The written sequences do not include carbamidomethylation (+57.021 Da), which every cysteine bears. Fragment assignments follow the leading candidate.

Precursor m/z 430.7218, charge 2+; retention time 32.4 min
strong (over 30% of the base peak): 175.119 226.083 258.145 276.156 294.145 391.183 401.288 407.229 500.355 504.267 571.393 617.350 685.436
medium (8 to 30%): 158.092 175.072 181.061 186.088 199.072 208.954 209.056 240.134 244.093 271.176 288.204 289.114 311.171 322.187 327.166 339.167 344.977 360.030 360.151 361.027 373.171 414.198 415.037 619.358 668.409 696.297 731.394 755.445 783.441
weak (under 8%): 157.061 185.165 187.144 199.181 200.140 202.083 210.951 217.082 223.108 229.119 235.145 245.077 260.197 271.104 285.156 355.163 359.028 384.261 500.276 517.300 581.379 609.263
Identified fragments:
391.183  y3
276.156  y2
504.267  y4
258.145  y2-H2O
617.350  y5
226.083  b2-H2O
339.167  b3-H2O
244.093  b2
373.171  y3-H2O
731.394  y6
Best hit: ENLIDEK (prob. 99%)
Theoretical neutral mass: 859.4287 Da | Explained intensity: 30% | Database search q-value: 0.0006 | Protein's organism: Aquifex aeolicus
Probably mixed in: SSNAVILR, 2+, precursor 430.25. Ions: b2 175.072, y1 175.119, y2 288.204, b3 289.114, b4 360.151, y3 401.288, y4 500.355, y5 571.393, y6 685.436

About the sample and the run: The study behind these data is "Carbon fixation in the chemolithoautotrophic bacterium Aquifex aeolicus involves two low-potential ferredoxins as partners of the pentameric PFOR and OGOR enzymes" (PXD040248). The analysed material came from Aquifex aeolicus. Sample conditions: strain: VF5; material: cells; medium: SME mineral medium with thiosulfate under H2/CO2; time: late exponential phase; extract: total protein extract (5% SDS), S-Trap digestion. Digestion was done with trypsin. Fragmentation was carried out by HCD, with Q Exactive as the instrument.